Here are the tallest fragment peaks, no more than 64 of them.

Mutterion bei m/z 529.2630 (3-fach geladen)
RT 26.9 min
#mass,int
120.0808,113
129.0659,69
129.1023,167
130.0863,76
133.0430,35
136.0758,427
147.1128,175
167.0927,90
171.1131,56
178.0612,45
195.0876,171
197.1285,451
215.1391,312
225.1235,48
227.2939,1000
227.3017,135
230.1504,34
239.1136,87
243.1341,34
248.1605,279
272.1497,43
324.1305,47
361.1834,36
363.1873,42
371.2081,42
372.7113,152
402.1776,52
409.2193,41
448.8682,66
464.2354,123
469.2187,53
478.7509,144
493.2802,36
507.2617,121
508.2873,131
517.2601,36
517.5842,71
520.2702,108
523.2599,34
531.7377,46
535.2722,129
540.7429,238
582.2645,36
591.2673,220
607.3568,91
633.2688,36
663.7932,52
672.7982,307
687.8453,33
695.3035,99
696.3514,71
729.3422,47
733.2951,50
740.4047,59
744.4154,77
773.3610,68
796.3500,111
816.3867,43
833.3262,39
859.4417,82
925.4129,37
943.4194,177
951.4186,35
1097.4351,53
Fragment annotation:
y1: 147.11
b2: 195.09
y1-H2O: 129.10
immonium F: 120.08
a2: 167.09
y1-NH3: 130.09
y11^2: 696.35
y6: 740.40
b6: 733.30
b3: 324.13
parent-H2O^3: 523.26
Candidates:
1) GHEFDFIHDVNKK	0.80
2) anything else	0.20
Observed mass: 1584.767 Da

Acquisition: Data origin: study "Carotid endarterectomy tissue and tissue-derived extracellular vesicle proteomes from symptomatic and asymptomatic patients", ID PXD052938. The analysed material came from Homo sapiens. The sample was digested using trypsin. Setup: Orbitrap Exploris 480, HCD.